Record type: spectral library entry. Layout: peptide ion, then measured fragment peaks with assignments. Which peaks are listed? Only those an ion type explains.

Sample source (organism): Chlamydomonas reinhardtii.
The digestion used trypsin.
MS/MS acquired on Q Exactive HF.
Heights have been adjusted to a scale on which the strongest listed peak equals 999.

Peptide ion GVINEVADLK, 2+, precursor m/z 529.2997
129.102|240 a2; 130.086|60 y1-NH3; 147.113|178 y1; 260.197|198 y2; 300.156|44 int. EVA; 343.162|74 int. NEV
357.180|71 int. INE; 375.224|105 y3; 446.261|157 y4; 545.330|151 y5; 674.377|239 y6; 788.418|999 y7
Assignment confidence: almost certain, 99%

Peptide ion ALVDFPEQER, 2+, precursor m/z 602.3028
102.056|12 E immonium; 120.081|70 F immonium; 157.133|108 a2; 158.093|31 y1-NH3; 175.119|227 y1; 185.128|139 b2
213.160|32 int. LV; 287.136|78 y2-NH3; 561.263|84 y4; 658.319|712 y5; 805.388|999 y6; 902.422|283 y7-H2O
920.426|766 y7; 1019.492|395 y8
Assignment confidence: almost certain, 99%